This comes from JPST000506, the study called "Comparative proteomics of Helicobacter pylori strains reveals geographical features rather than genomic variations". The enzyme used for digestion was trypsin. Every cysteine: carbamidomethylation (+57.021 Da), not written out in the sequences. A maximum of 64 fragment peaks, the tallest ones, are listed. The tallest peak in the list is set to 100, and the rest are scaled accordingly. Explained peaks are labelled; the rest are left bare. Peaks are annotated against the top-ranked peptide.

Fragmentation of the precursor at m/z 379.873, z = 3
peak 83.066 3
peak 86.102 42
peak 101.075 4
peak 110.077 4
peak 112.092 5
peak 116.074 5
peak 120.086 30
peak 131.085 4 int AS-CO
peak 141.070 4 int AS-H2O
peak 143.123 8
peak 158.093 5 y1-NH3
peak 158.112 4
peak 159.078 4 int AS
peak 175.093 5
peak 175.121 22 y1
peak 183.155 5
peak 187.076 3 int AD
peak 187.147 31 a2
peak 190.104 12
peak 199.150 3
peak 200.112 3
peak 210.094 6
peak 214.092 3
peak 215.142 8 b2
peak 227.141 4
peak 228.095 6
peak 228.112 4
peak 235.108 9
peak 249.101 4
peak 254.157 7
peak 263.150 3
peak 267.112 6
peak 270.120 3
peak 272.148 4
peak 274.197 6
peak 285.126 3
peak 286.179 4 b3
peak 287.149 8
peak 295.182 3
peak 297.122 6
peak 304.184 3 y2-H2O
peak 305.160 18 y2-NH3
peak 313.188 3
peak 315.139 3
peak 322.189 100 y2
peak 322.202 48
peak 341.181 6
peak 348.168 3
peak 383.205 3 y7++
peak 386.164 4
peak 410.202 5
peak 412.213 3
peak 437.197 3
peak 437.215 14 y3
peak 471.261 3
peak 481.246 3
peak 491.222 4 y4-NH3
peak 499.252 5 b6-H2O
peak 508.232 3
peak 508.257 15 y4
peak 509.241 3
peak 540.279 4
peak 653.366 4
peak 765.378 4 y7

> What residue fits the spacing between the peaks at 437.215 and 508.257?
Difference 71.042, in line with alanine (A) (residue mass 71.037).

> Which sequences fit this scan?
TLASSGIADFR
How sure: 0.99

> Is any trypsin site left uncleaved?
Missed cleavages: none.